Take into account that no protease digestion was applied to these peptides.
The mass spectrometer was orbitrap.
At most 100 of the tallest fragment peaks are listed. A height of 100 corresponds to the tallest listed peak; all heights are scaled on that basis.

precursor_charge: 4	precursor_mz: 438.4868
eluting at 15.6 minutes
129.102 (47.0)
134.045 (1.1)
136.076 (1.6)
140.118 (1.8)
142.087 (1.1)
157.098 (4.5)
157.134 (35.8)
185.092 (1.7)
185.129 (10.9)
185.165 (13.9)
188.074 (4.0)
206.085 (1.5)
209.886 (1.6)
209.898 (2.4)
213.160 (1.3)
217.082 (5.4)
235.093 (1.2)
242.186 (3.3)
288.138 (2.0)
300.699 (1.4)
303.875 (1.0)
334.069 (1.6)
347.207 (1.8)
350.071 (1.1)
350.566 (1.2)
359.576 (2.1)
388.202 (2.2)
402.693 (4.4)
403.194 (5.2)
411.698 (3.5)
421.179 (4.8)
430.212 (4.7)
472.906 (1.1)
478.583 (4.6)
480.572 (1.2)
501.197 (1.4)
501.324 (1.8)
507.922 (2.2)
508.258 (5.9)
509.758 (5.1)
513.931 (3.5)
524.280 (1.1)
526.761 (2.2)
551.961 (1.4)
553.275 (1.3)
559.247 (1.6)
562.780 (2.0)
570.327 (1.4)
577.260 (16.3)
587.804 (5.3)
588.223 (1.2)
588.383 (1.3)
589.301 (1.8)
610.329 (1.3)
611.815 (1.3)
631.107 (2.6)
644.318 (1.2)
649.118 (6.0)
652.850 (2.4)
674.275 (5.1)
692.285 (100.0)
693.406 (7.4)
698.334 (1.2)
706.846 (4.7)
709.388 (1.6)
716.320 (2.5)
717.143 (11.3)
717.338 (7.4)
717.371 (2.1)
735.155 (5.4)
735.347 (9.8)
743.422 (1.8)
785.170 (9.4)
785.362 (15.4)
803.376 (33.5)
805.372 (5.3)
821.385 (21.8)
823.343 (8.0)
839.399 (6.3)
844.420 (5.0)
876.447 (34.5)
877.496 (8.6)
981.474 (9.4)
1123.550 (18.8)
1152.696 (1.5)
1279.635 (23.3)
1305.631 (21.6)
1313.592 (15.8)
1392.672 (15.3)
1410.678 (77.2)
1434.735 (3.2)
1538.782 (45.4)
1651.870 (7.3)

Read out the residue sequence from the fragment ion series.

Converting the precursor at m/z 438.4868 (4+) to neutral mass gives 1749.918 Da.

y ladder, read from the C-terminal end, beginning with water plus a proton (19.018):
y2 235.093: +216.075 = a mass that would fit C + L/I, or D + T, or E + S
y4 501.197: +266.104 = a mass that would fit E + H
y5 588.223: +87.026 = S
y6 716.320: +128.097 = K
y7 844.420: +128.100 = K
y8 981.474: +137.054 = H
y10 1123.550: +142.076 = maybe A + A
y ion 1279.635: +156.085 = a mass that would fit R, or G + V
y ion 1410.678: +131.043 = M
y ion 1538.782: +128.104 = K
y ion 1651.870: +113.088 = L/I
Going from the last y ion to the whole peptide (MH+): 99.06 = V

These steps get as far as VLKM<156.085><142.076>HKKS<266.104><216.075>, leaving the gaps open. L = Leu or Ile.

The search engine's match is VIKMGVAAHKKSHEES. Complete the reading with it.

156.085 Da is GV, whose residues add up to 156.090.
142.076 Da is AA, whose residues add up to 142.074.
266.104 Da is HE, whose residues add up to 266.102.
216.075 Da is ES, whose residues add up to 216.075.
Whole peptide: calculated 1749.920 Da, measured 1749.918.

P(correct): 99%
Ions assigned:
* 235.093 = y2
* 501.197 = y4
* 588.223 = y5
* 716.320 = y6
* 844.420 = y7
* 981.474 = y8
* 526.761 = y9 2+
* 1123.550 = y10
* 611.815 = y11 2+
* 1279.635 = y12
* 1410.678 = y13
* 1538.782 = y14
* 1651.870 = y15
* 213.160 = b2
* 217.082 = y2-H2O
* 553.275 = y10-H2O 2+
* 1392.672 = y13-H2O
* 185.165 = a2
* 288.138 = MGV internal